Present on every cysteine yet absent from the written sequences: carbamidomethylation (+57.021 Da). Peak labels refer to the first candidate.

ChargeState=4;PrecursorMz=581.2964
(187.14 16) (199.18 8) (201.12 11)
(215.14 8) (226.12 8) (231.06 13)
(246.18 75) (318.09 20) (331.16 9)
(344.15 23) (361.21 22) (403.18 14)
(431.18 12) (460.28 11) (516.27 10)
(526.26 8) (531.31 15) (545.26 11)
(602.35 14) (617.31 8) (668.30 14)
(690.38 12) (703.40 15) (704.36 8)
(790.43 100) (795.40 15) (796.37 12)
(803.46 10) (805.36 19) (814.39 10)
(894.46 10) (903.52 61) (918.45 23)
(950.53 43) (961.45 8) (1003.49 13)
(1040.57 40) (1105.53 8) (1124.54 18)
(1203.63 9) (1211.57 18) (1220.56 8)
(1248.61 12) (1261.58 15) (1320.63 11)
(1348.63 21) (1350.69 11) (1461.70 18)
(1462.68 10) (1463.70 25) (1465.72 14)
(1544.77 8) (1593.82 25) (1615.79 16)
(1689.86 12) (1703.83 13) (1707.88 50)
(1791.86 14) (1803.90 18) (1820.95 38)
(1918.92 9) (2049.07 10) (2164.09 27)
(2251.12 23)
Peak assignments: y2 246.18, y3 361.21, y4 460.28, y5 531.31, y6 602.35, y7 703.40, y8 790.43, y9 903.52, y10 1040.57, y11 1203.63, y12 1350.69, y13 1465.72, y14 1593.82, y15 1707.88, y16 1820.95, y18 2049.07, y19 2164.09, y20 2251.12, b16 1791.86, y15-H2O 1689.86, y16-NH3 1803.90, internal LS 201.12, internal N(deam)D 231.06, internal SN(deam)D 318.09, internal STAA 331.16, internal N(deam)DL 344.15, internal SN(deam)DL 431.18
Shortlist:
1) ASN(deam)DLINKDFYHLSTAAVDVK: 60%
2) ASNDLIN(deam)KDFYHLSTAAVDVK: 30%
These differ only in where the modification sits.
Protein match: Mitochondrial outer membrane protein porin (POR1, P83781)
Protein's organism: Candida albicans
Observed mass: 2321.156 Da

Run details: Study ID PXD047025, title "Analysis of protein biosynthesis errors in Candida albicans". The sample is from Candida albicans. The sample: strain: T0; genotype: wild type; material: cells; medium: YPD; time: exponential phase (OD 1.0-1.5). The peptides result from digestion with trypsin. MS used: Q Exactive.